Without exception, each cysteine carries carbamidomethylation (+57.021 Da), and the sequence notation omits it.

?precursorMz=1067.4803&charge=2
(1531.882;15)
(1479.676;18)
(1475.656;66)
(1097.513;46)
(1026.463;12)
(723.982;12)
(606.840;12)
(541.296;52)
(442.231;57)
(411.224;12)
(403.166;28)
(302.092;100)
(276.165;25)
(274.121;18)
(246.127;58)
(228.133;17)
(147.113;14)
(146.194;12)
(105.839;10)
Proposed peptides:
#1 CIEMFNEIAENKEDYTK (90%)
Modifications: only the fixed ones
Chemical formula: C91H140N22O33S2
Theoretical neutral mass: 2132.9395 Da
Precursor error: +3.1 ppm
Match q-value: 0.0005
Residues whose order the peaks leave open: C1-I2, M4-I8, A9-K12, E13-D14, Y15-T16
Fragment matches: y1 at 147.113 | a2 at 246.127 | b2 at 274.121 | b3 at 403.166 | y3 at 411.224 | y9 at 1097.513 | b12 at 1479.676

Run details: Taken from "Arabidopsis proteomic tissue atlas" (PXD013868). The sample derives from Arabidopsis thaliana. The protease here was trypsin. Fragmentation was carried out by HCD, with Q Exactive HF as the instrument.